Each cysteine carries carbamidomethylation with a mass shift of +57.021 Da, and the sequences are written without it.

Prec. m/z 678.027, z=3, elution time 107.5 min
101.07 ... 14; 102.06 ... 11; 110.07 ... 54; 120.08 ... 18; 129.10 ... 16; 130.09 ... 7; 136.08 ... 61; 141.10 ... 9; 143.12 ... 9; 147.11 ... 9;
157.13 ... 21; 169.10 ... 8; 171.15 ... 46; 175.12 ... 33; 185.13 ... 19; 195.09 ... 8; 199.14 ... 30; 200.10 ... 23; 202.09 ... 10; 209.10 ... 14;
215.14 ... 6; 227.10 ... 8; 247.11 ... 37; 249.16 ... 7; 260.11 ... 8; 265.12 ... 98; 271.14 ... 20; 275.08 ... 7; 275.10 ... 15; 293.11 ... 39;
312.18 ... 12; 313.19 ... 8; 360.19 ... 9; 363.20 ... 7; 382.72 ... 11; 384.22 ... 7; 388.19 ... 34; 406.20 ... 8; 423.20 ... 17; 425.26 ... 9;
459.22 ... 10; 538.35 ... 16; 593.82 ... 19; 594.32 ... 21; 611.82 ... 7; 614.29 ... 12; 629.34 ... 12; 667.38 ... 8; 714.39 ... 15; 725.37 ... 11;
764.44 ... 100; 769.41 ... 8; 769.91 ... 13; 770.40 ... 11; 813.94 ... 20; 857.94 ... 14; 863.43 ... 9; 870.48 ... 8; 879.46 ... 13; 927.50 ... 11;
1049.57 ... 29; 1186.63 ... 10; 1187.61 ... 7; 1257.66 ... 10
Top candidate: EYLAQAVAHGIDPELLHR (prob. 0.99)
Mods: none; Precursor neutral mass: 2031.059 Da; Order not shown by the fragments: E1-Y2, A4-Q5, A6-V7, G10-I11
Peak identities:
imm. Q: 101.07
a1: 102.06
imm. H: 110.07
imm. Y: 136.08
internal LA-CO: 157.13
y1: 175.12
internal LA: 185.13
internal HG: 195.09
internal AQ: 200.10
internal AH: 209.10
internal PE: 227.10
a2: 265.12
internal AQA: 271.14
b2-H2O: 275.10
b2: 293.11
y2: 312.18
internal LAQ: 313.19
y6^2+: 382.72
internal LAQA: 384.22
b3-H2O: 388.19
b3: 406.20
internal HGID: 423.20
y3: 425.26
b4-H2O: 459.22
y4: 538.35
y10^2+: 593.82
y10^2+ 13C: 594.32
y11^2+: 629.34
y5: 667.38
y13^2+: 714.39
y6: 764.44
y14-H2O^2+: 769.41
y14-NH3^2+: 769.91
y15^2+: 813.94
y16^2+: 870.48
y7: 879.46
y9: 1049.57
y10: 1186.63
y11: 1257.66

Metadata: Peptides were generated by digestion with trypsin. Acquisition: HCD on Q Exactive.